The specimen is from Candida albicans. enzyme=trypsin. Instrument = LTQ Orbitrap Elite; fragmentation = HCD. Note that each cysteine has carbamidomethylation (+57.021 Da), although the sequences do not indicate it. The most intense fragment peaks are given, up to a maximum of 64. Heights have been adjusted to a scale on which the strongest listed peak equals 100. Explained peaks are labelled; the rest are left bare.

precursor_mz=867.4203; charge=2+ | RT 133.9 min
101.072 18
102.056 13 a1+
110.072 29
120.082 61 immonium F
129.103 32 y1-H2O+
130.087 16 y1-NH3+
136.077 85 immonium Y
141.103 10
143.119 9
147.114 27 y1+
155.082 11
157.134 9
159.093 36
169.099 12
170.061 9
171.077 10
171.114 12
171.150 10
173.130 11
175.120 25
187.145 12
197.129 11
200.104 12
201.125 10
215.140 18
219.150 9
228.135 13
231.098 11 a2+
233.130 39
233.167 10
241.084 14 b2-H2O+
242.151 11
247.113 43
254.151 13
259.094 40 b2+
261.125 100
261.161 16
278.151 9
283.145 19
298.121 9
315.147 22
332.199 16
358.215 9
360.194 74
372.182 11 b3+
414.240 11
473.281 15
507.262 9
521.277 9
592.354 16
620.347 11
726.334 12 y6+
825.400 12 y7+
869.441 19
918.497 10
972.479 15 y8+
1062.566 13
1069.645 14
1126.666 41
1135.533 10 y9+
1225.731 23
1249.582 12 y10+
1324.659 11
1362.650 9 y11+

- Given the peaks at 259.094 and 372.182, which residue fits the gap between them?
  The separation is 113.088, consistent with leucine or isoleucine (L/I) at residue mass 113.084.

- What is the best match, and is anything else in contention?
    EEILNYFVTDESFK (0.99)